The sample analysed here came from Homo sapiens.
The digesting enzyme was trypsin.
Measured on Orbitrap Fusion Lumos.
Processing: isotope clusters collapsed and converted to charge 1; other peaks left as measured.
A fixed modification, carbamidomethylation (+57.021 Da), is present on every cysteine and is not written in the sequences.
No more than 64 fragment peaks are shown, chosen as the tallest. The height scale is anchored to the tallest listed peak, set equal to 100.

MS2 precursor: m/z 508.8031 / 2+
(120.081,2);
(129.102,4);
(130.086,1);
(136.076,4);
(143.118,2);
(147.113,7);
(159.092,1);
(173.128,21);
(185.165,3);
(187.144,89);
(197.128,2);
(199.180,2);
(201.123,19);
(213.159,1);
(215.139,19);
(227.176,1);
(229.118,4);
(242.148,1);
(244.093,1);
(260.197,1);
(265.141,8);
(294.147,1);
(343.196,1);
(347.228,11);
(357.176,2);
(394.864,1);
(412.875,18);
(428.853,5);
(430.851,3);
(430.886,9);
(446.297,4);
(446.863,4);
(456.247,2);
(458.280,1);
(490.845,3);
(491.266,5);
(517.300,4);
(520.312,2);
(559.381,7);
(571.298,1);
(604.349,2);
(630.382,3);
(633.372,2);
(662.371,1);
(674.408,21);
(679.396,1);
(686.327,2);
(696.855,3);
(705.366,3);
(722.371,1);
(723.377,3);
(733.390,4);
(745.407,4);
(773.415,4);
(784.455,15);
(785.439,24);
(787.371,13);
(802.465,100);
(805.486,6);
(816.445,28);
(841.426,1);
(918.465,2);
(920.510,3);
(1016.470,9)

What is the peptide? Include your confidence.
TIQDLVSLK (confidence 0.99)

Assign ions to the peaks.
y1-H2O: 129.102
y1-NH3: 130.086
y1: 147.113
internal SL-CO: 173.128
internal LV-CO: 185.165
a2: 187.144
b2-H2O: 197.128
internal SL: 201.123
internal LV: 213.159
b2: 215.139
internal DL: 229.118
internal IQ: 242.148
internal QD: 244.093
y2: 260.197
b3: 343.196
y3: 347.228
internal IQD: 357.176
y4: 446.297
internal QDLV: 456.247
y8++: 458.280
y5: 559.381
y6: 674.408
y7-H2O: 784.455
y7-NH3: 785.439
y7: 802.465

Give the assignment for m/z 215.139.
m/z 215.139 is due to b2, that is, the first 2 residues (TI), charge 1+.

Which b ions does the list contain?
b2 and b3.

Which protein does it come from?
Translocation protein SEC63 homolog (SEC63, Q9UGP8), residues 408 to 416.